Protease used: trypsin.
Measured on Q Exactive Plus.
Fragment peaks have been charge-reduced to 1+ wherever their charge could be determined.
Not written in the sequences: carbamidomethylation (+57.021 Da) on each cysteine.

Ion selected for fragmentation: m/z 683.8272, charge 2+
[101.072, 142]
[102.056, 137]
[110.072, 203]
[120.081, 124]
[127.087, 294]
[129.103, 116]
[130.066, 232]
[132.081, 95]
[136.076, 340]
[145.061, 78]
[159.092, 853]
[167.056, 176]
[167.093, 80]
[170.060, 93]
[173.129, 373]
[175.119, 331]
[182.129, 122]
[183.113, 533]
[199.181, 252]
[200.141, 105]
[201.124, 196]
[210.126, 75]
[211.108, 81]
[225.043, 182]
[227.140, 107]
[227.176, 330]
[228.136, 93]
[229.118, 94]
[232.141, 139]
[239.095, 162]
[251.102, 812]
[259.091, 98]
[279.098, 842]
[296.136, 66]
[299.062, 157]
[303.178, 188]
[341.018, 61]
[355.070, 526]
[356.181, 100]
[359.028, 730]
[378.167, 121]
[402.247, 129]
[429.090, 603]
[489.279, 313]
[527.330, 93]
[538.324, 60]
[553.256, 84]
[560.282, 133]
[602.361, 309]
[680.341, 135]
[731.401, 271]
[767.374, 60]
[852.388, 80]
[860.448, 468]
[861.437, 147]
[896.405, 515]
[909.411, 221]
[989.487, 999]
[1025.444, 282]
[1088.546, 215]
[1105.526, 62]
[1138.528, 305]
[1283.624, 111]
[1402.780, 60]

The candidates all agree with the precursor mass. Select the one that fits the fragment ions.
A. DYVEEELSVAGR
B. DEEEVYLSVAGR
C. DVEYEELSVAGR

Answer A: DYVEEELSVAGR. Per candidate, the matched b and y ions number 11 for A, 6 for B and 8 for C.

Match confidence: 99%
Assignments: {"imm(E)": 102.06, "imm(Y)": 136.08, "y1+": 175.12, "int(VAG)": 228.14, "y2+": 232.14, "a2+": 251.10, "b2+": 279.10, "y3+": 303.18, "b3+": 378.17, "y4+": 402.25, "y5+": 489.28, "y6+": 602.36, "y7+": 731.40, "y8+": 860.45, "y9+": 989.49}